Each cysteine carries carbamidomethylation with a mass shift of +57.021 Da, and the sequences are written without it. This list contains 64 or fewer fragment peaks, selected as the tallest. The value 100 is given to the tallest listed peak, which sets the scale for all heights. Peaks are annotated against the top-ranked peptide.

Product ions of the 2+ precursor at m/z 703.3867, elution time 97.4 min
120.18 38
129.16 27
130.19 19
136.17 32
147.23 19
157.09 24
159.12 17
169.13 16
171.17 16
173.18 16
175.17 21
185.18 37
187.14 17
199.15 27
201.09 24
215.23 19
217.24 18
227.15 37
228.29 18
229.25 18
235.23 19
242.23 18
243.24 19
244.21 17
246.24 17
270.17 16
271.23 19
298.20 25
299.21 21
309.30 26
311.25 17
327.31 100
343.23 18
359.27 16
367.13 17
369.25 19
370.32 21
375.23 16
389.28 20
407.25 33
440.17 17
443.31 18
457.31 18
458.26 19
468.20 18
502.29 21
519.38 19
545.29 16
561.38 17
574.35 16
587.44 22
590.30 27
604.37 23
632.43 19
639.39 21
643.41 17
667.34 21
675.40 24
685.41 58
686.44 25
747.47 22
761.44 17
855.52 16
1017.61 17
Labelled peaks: 175.17 y1 +R, 587.44 y5, 185.18 b2 +LA, 242.23 b3 +G, 270.17 y2-H2O, 271.23 y2-NH3, 458.26 b5-H2O, 157.09 a2 or y1-H2O, 389.28 b4 or y3, 1017.61 y9 or b10, 120.18 Imm-F
Call: LAGFSDEVVVTLR (99%)
Modified residues: none
Molecular formula: C63H104N16O20
Calculated monoisotopic mass: 1404.7613 Da
Backbone bonds with an ion: 4 of 12
Residues the ladder does not order: L1-A2, F4-V8, V9-L12

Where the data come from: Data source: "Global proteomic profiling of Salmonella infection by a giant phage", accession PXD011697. Recorded for this sample: organism: Salmonella enterica serovar Typhimurium; material: cells; medium: M9CA medium with glucose. Digest: trypsin. The instrument in this experiment was Orbitrap Fusion Lumos. Low-resolution MS/MS; allow 0.5 m/z on fragment masses.